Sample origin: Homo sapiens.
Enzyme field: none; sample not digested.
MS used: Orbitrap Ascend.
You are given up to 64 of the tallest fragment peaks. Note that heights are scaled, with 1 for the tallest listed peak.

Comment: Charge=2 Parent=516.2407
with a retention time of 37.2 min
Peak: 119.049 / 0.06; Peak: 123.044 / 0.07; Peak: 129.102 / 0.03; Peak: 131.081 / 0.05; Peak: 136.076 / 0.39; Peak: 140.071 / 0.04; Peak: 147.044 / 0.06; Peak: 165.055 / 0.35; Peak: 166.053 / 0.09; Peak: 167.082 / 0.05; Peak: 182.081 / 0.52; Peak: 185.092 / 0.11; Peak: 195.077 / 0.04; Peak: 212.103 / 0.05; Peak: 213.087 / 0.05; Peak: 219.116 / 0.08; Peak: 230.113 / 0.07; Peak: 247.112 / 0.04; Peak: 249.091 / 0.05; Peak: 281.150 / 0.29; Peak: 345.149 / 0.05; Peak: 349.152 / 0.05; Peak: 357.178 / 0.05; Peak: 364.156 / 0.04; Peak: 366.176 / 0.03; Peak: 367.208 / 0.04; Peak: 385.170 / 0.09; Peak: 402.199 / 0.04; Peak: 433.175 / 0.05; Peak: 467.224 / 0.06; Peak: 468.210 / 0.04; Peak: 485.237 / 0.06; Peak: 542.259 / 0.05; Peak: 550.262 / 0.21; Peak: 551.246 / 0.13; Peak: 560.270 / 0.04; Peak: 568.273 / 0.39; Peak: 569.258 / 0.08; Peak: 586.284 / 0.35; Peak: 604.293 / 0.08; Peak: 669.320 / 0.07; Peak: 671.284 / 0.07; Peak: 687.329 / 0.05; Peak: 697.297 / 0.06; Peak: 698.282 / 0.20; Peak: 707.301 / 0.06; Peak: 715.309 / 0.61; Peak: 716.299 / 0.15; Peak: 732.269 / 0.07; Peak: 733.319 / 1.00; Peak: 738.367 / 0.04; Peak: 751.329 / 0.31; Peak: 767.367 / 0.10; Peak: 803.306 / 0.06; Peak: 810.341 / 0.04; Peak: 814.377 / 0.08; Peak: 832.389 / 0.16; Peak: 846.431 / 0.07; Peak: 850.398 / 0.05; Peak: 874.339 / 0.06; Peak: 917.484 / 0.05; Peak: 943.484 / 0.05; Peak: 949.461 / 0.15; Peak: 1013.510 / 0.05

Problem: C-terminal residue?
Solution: Tyrosine, Y.

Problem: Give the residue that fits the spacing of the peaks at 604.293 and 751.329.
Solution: The separation is 147.036, consistent with methionine (M) with oxidation at residue mass 147.035.

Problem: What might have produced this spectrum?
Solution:
  QTATTTM[+15.9949]VY (very strong)

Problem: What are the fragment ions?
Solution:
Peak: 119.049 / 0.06 ?; Peak: 123.044 / 0.07 ?; Peak: 129.102 / 0.03 ?; Peak: 131.081 / 0.05 ?; Peak: 136.076 / 0.39 imm(Y); Peak: 140.071 / 0.04 ?; Peak: 147.044 / 0.06 ?; Peak: 165.055 / 0.35 ?; Peak: 166.053 / 0.09 ?; Peak: 167.082 / 0.05 ?; Peak: 182.081 / 0.52 y(1); Peak: 185.092 / 0.11 ?; Peak: 195.077 / 0.04 ?; Peak: 212.103 / 0.05 b(2)-H2O; Peak: 213.087 / 0.05 b(2)-NH3; Peak: 219.116 / 0.08 int. M[+15.9949]V-CO; Peak: 230.113 / 0.07 b(2); Peak: 247.112 / 0.04 int. M[+15.9949]V; Peak: 249.091 / 0.05 int. TM[+15.9949]; Peak: 281.150 / 0.29 y(2); Peak: 345.149 / 0.05 ?; Peak: 349.152 / 0.05 ?; Peak: 357.178 / 0.05 ?; Peak: 364.156 / 0.04 ?; Peak: 366.176 / 0.03 ?; Peak: 367.208 / 0.04 ?; Peak: 385.170 / 0.09 b(4)-NH3; Peak: 402.199 / 0.04 b(4); Peak: 433.175 / 0.05 ?; Peak: 467.224 / 0.06 ?; Peak: 468.210 / 0.04 ?; Peak: 485.237 / 0.06 b(5)-H2O; Peak: 542.259 / 0.05 ?; Peak: 550.262 / 0.21 ?; Peak: 551.246 / 0.13 ?; Peak: 560.270 / 0.04 ?; Peak: 568.273 / 0.39 ?; Peak: 569.258 / 0.08 ?; Peak: 586.284 / 0.35 b(6)-H2O; Peak: 604.293 / 0.08 b(6); Peak: 669.320 / 0.07 ?; Peak: 671.284 / 0.07 ?; Peak: 687.329 / 0.05 b(7)-CH4SO; Peak: 697.297 / 0.06 ?; Peak: 698.282 / 0.20 ?; Peak: 707.301 / 0.06 ?; Peak: 715.309 / 0.61 ?; Peak: 716.299 / 0.15 ?; Peak: 732.269 / 0.07 ?; Peak: 733.319 / 1.00 b(7)-H2O; Peak: 738.367 / 0.04 y(7)-CH4SO; Peak: 751.329 / 0.31 b(7); Peak: 767.367 / 0.10 ?; Peak: 803.306 / 0.06 ?; Peak: 810.341 / 0.04 ?; Peak: 814.377 / 0.08 ?; Peak: 832.389 / 0.16 b(8)-H2O; Peak: 846.431 / 0.07 ?; Peak: 850.398 / 0.05 b(8); Peak: 874.339 / 0.06 ?; Peak: 917.484 / 0.05 ?; Peak: 943.484 / 0.05 ?; Peak: 949.461 / 0.15 ?; Peak: 1013.510 / 0.05 ?

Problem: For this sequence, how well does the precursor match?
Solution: Calculated m/z 516.2393 implies an error of +2.6 ppm.

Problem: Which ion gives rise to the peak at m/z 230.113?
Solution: The ion observed at m/z 230.113 is b(2). It represents the first 2 residues (QT), charge 1+.